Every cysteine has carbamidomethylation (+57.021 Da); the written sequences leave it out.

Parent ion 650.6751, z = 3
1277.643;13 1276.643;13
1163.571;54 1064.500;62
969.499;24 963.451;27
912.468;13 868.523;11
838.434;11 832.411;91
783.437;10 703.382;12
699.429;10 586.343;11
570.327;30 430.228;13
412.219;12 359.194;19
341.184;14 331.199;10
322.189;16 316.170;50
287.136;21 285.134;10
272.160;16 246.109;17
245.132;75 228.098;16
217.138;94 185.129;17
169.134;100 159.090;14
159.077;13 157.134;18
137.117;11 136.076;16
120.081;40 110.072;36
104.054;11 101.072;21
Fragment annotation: 322.189 y2 +FR | 832.411 y6 | 963.451 y7 +M | 1064.500 y8 +T | 1163.571 y9 +V | 1276.643 y10 +I | 245.132 b2 +LM | 316.170 b3 +A | 217.138 a2 | 157.134 int(AL-28) | 159.077 int(SA) | 185.129 int(AL) | 228.098 int(SSA-18) | 246.109 int(SSA) | 272.160 int(ALS) | 285.134 int(HF) | 359.194 int(ALSS) | 104.054 imm. M | 110.072 imm. H | 120.081 imm. F | 1277.643 y10+i
Top candidate: LMALSSAIVTMPHFEFR
Match probability: 99%
Modifications: none; Precursor mass error: +6.7 ppm; Cleavages seen: 8 of 16; Protein match: Phosphatidylinositol 3,4,5-trisphosphate-dependent Rac exchanger 1 protein (PREX1, Q8TCU6); Residues: 904-920; Organism: Homo sapiens; Neutral mass: 1949.003 Da; Order not shown by the fragments: L1-M2, L4-A7, P12-E15, F16-R17

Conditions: Sample source (organism): Homo sapiens. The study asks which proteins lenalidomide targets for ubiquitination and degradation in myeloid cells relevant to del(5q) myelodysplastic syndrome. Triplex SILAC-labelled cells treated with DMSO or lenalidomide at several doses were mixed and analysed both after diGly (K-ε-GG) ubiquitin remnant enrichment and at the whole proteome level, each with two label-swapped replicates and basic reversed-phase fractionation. Proteins were cut into peptides with trypsin. Tandem mass spectra were obtained by HCD.